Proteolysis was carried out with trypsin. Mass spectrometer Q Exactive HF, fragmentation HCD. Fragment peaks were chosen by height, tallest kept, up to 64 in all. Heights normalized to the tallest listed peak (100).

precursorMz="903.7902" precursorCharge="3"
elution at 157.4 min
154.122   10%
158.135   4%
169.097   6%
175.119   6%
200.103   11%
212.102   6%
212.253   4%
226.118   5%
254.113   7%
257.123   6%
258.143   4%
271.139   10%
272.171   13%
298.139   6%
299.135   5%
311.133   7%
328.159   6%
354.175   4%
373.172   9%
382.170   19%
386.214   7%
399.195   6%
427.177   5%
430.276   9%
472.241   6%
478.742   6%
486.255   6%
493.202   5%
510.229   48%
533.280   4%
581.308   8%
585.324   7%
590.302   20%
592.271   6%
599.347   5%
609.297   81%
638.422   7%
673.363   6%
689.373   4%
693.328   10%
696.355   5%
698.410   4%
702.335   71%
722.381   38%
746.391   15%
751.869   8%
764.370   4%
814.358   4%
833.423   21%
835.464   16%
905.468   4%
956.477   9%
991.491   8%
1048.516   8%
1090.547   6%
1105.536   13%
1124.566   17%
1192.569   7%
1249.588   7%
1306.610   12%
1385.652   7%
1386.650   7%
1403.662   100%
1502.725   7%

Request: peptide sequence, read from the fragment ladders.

With m/z 903.7902 and charge 3+, the precursor has a neutral mass of 2708.349 Da.

y ladder, starting at 19.018 for water plus a proton, read from the C-terminus:
y1 175.119: +156.101 = R
y2 272.171: +97.052 = P
y3 386.214: +114.043 = N
y4 533.280: +147.066 = F
y5 590.302: +57.022 = G
y6 689.373: +99.071 = V
y7 746.391: +57.018 = G
y8 833.423: +87.032 = S
y10 991.491: +158.068 = a mass that would fit A + S, or G + T
y11 1048.516: +57.025 = G
y12 1105.536: +57.020 = G
y13 1192.569: +87.033 = S
y14 1249.588: +57.019 = G
y15 1306.610: +57.022 = G
y16 1403.662: +97.052 = P
y17 1502.725: +99.063 = V
MH+ - last y ion: 1206.63 = residues not identified by this step

Take a proton (1.007) as the start and read the b series from the N-terminus:
b? 254.113: +253.106 = residues not identified by this step
b? 382.170: +128.057 = Q
b? 510.229: +128.059 = Q
b? 609.297: +99.068 = V
b? 722.381: +113.084 = L/I
b? 835.464: +113.083 = L/I

Given the precursor mass, the b ion at 835.464 and the y ion at 1502.725 break bonds that are 372.17 apart: maybe W + W

That gives [253.106 Da]QQVLL[372.17 Da]VPGGSGG[158.068 Da]SGVGFNPR; these steps do not settle the rest. L is written for L/I.

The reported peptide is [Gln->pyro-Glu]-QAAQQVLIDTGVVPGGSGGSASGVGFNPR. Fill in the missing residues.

253.106 Da is [Gln->pyro-Glu]-QAA, whose residues add up to 253.106.
372.17 Da is DTGV, whose residues add up to 372.164.
158.068 Da is SA, whose residues add up to 158.069.
Calculated mass 2708.352 Da; observed 2708.349 Da.

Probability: 0.99
Annotated peaks: 175.12 y1; 272.17 y2; 386.21 y3; 533.28 y4; 590.30 y5; 689.37 y6; 746.39 y7; 833.42 y8; 991.49 y10; 1048.52 y11; 1105.54 y12; 1192.57 y13; 1249.59 y14; 1306.61 y15; 1403.66 y16; 702.34 y16²⁺; 1502.73 y17; 751.87 y17²⁺; 254.11 b3; 382.17 b4; 510.23 b5; 609.30 b6; 722.38 b7; 835.46 b8; 1385.65 y16-H2O; 693.33 y16-H2O²⁺; 493.20 b5-NH3; 592.27 b6-NH3; 1090.55 b11-H2O; 226.12 a3; 354.18 a4; 200.10 internal-AQ; 212.10 internal-NP; 257.12 internal-QQ; 258.14 internal-TGV; 271.14 internal-AAQ; 299.14 internal-PGGS; 328.16 internal-AQQ; 373.17 internal-DTGV; 399.20 internal-AAQQ; 1386.65 y16-H2O iso1